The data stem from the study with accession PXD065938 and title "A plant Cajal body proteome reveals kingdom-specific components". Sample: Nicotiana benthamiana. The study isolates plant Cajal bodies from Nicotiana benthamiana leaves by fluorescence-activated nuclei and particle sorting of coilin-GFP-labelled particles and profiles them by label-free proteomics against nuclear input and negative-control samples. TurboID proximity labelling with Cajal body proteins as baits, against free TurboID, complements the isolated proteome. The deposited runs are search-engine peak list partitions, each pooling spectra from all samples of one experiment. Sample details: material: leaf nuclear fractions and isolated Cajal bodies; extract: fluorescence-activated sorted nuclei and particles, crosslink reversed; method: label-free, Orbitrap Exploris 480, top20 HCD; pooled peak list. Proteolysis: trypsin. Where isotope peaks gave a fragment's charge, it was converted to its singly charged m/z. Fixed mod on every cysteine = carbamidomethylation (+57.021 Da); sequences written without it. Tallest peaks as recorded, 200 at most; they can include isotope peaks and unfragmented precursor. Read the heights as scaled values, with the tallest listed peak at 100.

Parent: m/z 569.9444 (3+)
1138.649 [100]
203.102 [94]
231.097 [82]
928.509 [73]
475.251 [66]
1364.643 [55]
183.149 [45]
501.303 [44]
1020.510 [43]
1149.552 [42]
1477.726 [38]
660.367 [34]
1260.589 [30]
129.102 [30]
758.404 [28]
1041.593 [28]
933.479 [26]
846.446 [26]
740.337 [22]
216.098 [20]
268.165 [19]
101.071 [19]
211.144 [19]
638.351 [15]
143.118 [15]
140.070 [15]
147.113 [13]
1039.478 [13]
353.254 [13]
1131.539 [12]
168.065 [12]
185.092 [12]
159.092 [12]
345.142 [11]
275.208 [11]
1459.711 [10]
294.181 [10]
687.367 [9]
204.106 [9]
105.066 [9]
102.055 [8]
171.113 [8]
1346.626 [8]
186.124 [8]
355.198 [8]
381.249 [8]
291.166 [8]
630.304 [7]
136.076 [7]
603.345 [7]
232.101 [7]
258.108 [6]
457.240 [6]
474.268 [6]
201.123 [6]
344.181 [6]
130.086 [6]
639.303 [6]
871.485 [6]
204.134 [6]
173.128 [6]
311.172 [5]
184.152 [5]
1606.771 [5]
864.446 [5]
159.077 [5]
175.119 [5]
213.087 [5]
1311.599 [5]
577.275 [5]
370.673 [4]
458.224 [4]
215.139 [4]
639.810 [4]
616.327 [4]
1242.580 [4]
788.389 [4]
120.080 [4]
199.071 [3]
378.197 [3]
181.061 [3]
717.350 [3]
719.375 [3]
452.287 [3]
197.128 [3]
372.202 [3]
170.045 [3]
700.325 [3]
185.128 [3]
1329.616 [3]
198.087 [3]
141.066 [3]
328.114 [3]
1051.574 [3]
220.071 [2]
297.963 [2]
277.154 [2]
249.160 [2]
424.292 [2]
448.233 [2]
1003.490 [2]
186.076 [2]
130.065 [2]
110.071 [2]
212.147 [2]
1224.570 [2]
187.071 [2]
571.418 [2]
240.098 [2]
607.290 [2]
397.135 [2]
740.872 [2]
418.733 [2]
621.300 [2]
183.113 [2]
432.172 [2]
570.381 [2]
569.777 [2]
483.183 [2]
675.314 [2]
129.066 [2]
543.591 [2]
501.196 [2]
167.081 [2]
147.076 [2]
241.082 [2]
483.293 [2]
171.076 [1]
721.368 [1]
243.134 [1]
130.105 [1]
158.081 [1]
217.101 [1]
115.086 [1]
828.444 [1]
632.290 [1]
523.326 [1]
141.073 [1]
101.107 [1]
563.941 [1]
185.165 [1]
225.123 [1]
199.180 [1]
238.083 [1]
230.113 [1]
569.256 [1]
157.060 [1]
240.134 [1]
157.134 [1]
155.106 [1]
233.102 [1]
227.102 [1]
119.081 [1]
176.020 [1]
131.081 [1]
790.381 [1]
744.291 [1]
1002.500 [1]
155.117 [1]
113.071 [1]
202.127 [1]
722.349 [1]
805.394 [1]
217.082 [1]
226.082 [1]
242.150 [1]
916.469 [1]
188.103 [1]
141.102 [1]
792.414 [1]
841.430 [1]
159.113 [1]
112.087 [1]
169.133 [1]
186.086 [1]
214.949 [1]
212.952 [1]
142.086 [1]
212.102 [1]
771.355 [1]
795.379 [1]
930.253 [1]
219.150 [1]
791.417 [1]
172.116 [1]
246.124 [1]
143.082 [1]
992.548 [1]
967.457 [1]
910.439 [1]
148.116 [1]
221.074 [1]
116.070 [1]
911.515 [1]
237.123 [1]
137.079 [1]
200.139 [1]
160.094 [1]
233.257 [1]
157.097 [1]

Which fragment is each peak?
y1 at 147.113, y2 at 204.134, y3 at 291.166, y4 at 378.197, y5 at 475.251, y6 at 603.345, y7 at 660.367, y8 at 846.446, y9 at 933.479, y10 at 1020.510, y11 at 1149.552, y12^2 at 639.303, y13 at 1364.643, y14 at 1477.726, y15 at 1606.771, b2 at 231.097, b3 at 344.181, y1-H2O at 129.102, y1-NH3 at 130.086, y2-H2O at 186.124, y5-H2O at 457.240, y5-NH3 at 458.224, y10-H2O at 1002.500, y10-NH3 at 1003.490, y11-H2O at 1131.539, y12-NH3 at 1260.589, y12-H2O^2 at 630.304, y13-H2O at 1346.626, y14-H2O at 1459.711, y15-NH3^2 at 795.379, b2-H2O at 213.087, b13-H2O^2 at 700.325, a2 at 203.102, precursor-H2O^3 at 563.941, internal-PS-CO at 157.097, internal-PS-H2O at 167.081, internal-LS-CO at 173.128, internal-LS-H2O at 183.113, internal-PS at 185.092, internal-SQ-CO at 188.103, internal-SQ-H2O at 198.087, internal-ES-H2O at 199.071, internal-LS at 201.123, internal-EL-CO at 215.139, internal-SQ at 216.098, internal-ES at 217.082, internal-EL-H2O at 225.123, internal-QE-CO at 230.113, internal-QE-H2O at 240.098, internal-EL at 243.134, internal-QE at 258.108, internal-SQE at 345.142, internal-WGK at 372.202, internal-SQES at 432.172, imm(Q) at 101.071, imm(K) at 101.107, imm(E) at 102.055, imm(W) at 159.092, y1-H2O isotope at 130.105, y1 isotope at 148.116, imm(W) isotope at 160.094, internal-LS isotope at 202.127, a2 isotope at 204.106, internal-SQ isotope at 217.101, b2 isotope at 232.101, b2 2nd isotope at 233.102, y12^2 isotope at 639.810

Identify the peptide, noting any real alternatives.
* TELSQESSWGKPSSGK, probability 0.99

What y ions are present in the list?
y1, y2, y3, y4, y5, y6, y7, y8, y9, y10, y11, y12, y13, y14 and y15.

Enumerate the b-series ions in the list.
b2 and b3.

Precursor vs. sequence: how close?
Theoretical m/z = 569.9443, thus error = +0.1 ppm.

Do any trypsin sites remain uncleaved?
No, none.